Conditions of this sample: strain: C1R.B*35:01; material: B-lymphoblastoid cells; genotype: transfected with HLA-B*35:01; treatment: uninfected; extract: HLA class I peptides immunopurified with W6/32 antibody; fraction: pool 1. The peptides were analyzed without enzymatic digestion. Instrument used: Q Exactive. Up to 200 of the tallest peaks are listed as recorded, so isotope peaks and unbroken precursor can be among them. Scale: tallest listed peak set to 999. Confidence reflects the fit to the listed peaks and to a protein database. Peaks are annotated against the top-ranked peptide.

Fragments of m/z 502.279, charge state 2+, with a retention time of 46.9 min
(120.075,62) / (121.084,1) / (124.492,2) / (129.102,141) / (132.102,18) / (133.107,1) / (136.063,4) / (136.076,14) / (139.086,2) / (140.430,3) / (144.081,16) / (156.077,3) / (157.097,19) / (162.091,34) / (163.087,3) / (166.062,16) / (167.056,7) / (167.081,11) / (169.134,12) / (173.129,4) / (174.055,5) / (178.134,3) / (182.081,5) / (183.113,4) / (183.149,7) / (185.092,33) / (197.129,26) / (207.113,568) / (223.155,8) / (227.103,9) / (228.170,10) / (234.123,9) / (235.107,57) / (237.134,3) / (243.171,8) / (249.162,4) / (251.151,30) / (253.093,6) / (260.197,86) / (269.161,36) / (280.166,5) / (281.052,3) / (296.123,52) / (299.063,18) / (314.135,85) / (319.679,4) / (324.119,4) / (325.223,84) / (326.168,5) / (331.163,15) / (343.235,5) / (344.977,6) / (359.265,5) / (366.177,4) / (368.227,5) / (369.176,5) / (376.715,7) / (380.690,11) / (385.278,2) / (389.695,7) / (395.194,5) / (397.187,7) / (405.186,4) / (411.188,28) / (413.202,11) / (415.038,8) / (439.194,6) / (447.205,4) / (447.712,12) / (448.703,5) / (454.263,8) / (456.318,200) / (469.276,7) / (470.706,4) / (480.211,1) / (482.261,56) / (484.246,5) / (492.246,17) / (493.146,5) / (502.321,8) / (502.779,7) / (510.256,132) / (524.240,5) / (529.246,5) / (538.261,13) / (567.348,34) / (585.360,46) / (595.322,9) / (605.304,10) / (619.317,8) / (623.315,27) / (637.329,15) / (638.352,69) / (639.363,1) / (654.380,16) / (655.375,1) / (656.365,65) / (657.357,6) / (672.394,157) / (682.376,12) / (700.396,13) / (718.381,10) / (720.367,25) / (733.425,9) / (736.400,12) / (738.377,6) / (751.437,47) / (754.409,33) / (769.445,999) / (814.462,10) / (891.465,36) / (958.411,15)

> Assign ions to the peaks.
132.102 = y1 | 260.197 = y2 | 359.265 = y3 | 456.318 = y4 | 585.360 = y5 | 672.394 = y6 | 769.445 = y7 | 235.107 = b2 | 243.171 = y2-NH3 | 567.348 = y5-H2O | 654.380 = y6-H2O | 751.437 = y7-H2O | 376.715 = y7-NH3++ | 207.113 = a2 | 157.097 = internal PS-CO | 167.081 = internal PS-H2O | 169.134 = internal PV-CO | 185.092 = internal PS | 197.129 = internal PV | 227.103 = internal EP | 228.170 = internal VK | 296.123 = internal PSE-H2O | 314.135 = internal PSE | 325.223 = internal PVK | 326.168 = internal EPV | 411.188 = internal PSEP | 413.202 = internal SEPV | 454.263 = internal EPVK | 510.256 = internal PSEPV | 638.352 = internal PSEPVK | 133.107 = y1 iso1

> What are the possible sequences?
SFPSEPVKL
Est. probability: 99%
Probably mixed in: IHDGLTVHL, 2+, precursor 502.78. Ions: 251.151 = b2 | 269.161 = y2 | 366.177 = b3 | 368.227 = y3 | 469.276 = y4 | 637.329 = b6 | 736.400 = b7 | 754.409 = y7 | 891.465 = y8